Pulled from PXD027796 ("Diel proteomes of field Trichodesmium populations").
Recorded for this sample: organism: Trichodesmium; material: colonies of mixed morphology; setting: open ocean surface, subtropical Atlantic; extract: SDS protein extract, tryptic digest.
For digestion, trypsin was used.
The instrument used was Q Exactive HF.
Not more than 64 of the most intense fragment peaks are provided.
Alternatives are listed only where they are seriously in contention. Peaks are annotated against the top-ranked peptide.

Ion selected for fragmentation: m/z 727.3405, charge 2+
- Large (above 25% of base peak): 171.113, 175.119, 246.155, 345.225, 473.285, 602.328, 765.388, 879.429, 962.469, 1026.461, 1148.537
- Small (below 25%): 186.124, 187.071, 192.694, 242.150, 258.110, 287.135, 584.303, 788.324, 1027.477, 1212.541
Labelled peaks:
  175.119 y1
  246.155 y2
  345.225 y3
  473.285 y4
  602.328 y5
  765.388 y6
  879.429 y7
  1026.461 y8
  1212.541 y10
  171.113 b2
  242.150 b3
  962.469 y8-CH4SO
  1148.537 y10-CH4SO
  187.071 internal-GE
  258.110 internal-EQ
Putative peptide: LGAGEM(ox)NYEQVAR (secure)
Mods: oxidation on M6
Formula: C60H96N18O22S
Calculated mass: 1452.6667 Da
Share of listed intensity explained: 91%
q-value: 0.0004